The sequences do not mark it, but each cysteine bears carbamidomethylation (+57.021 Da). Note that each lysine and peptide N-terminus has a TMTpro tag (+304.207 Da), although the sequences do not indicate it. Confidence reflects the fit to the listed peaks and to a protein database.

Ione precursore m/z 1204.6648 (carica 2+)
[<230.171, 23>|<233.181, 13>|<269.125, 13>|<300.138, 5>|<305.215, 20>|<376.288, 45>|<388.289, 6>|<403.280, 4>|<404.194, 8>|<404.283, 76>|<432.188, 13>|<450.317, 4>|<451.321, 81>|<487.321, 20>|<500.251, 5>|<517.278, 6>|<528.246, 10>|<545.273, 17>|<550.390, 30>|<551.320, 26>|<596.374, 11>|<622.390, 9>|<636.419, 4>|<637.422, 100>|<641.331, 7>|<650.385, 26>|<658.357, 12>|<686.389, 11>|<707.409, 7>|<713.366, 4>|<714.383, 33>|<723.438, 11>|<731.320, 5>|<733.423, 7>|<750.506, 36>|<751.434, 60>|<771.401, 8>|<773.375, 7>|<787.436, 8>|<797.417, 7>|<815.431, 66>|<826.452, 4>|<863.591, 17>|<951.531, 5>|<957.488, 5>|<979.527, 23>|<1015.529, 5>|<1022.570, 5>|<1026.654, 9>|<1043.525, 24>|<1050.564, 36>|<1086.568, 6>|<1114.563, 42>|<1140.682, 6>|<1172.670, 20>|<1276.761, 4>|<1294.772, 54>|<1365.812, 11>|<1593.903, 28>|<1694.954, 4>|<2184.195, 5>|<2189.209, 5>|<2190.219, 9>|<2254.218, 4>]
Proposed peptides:
1. VM[Oxidation]YTPMAPGNYLISVK (0.99)
Modifications: oxidation on M2 | Molecular formula: C98[13C]14H180N20[15N]4O29S2 | Monoisotopic mass: 2407.3141 Da | Error: +0.4 ppm | Intensity explained: 83% | Organism: Homo sapiens | Neutral mass: 2407.315 Da | Stretches of unproven order: P5-M6, P8-N10
Peak identities: 451.321 is y1; 550.390 is y2; 637.422 is y3; 750.506 is y4; 863.591 is y5; 1026.654 is y6; 1294.772 is y9; 1365.812 is y10; 1593.903 is y12; 1694.954 is y13; 404.283 is b1; 551.320 is b2; 714.383 is b3; 815.431 is b4; 1043.525 is b6; 1114.563 is b7; 1276.761 is y9-H2O; 487.321 is b2-CH4SO; 650.385 is b3-CH4SO; 751.434 is b4-CH4SO; 797.417 is b4-H2O; 979.527 is b6-CH4SO; 1050.564 is b7-CH4SO; 376.288 is a1; 686.389 is a3; 787.436 is a4; 1015.529 is a6; 1086.568 is a7; 1172.670 is p-CH4SO 2+; 269.125 is int PGN; 300.138 is int PMA; 432.188 is int PGNY; 545.273 is int PGNYL; 658.357 is int PGNYLI; 305.215 is intact tag

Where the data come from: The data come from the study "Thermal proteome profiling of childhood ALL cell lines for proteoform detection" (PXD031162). Sample from Homo sapiens. The sample: material: cells; health: childhood B cell precursor acute lymphoblastic leukemia; extract: soluble protein after heat treatment; fraction: 56. Protease: trypsin. Spectra were recorded on Q Exactive HF using HCD fragmentation.